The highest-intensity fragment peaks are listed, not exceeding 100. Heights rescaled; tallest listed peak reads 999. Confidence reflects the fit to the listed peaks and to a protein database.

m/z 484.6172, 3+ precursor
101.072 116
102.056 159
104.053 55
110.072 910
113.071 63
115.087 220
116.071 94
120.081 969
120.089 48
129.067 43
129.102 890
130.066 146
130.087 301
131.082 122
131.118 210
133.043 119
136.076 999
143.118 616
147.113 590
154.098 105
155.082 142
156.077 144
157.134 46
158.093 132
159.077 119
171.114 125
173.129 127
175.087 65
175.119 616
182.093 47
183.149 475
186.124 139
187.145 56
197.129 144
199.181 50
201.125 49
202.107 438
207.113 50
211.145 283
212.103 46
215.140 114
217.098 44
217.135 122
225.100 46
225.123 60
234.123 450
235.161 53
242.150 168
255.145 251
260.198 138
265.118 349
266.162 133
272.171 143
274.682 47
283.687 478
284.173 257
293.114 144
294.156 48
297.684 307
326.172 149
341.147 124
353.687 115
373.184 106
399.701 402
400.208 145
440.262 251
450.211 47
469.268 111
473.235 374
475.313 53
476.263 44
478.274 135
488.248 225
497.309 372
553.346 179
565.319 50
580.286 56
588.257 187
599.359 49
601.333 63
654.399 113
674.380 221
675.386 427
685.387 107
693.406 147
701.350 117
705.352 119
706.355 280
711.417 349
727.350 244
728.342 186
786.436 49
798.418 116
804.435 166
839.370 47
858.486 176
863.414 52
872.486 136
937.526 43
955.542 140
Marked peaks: 147.11 [y1 +K]; 284.17 [y2 +H]; 440.26 [y4 +GV]; 553.35 [y5 +L]; 654.40 [y6 +T]; 711.42 [y7 +G]; 858.49 [y8 +F]; 955.54 [y9 +P]; 478.27 [y9++]; 159.08 [b2 +TG]; 497.31 [b5 +KPL]; 297.68 [b6++ +P]; 129.10 [y1-H2O]; 130.09 [y1-NH3]; 266.16 [y2-H2O]; 693.41 [y7-H2O]; 937.53 [y9-H2O]; 469.27 [y9-H2O++]; 131.08 [a2]; 294.16 [GVH internal]; 110.07 [immonium H]; 120.08 [immonium F]
Sequence: TGKPLPFGTLGVHK - very high, 99%
Modifications: none
Elemental formula: C68H110N18O17
Calculated mass: 1450.8296 Da
Error: +0.1 ppm
Share of listed intensity explained: 33%
Bond coverage: 9 of 13
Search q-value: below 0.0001
From protein: DNA ligase 3 (LIG3, P49916)
Location: 568-581
Organism: Homo sapiens
Neutral mass: 1450.830 Da

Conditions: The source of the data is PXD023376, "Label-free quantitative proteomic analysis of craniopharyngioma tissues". Sample source (organism): Homo sapiens. Conditions of this sample: material: tumor tissue; clinical group: adamantinomatous craniopharyngioma. Protease used: trypsin. The spectra come from Q Exactive Plus, and fragmentation was by HCD.